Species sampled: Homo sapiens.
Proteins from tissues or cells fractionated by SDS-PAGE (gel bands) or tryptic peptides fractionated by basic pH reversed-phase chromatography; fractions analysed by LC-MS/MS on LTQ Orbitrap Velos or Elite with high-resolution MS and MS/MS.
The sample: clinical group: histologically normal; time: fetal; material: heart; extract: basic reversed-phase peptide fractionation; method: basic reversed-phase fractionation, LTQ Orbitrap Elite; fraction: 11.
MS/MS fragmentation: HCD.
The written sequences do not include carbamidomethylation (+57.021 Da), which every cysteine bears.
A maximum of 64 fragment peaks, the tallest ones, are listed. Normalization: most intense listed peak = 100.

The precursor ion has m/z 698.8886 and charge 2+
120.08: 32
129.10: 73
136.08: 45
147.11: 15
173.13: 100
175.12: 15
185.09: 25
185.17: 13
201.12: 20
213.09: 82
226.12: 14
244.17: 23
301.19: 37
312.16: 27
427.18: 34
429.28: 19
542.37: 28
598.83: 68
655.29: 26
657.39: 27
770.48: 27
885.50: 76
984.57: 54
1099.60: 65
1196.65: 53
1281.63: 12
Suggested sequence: SLPDVDLDLKGPK (toss-up); or SIPDVDLDLKGPK (toss-up)
The sequence fits with Ile and with Leu.
Observed mass: 1395.763 Da
Ion assignments for the leading candidate:
147.11 → y1
244.17 → y2
301.19 → y3
429.28 → y4
542.37 → y5
657.39 → y6
770.48 → y7
885.50 → y8
984.57 → y9
1099.60 → y10
1196.65 → y11
598.83 → y11++
201.12 → b2
129.10 → y1-H2O
173.13 → a2
185.09 → internal PD-CO
213.09 → internal PD
312.16 → internal PDV
427.18 → internal PDVD
655.29 → internal PDVDLD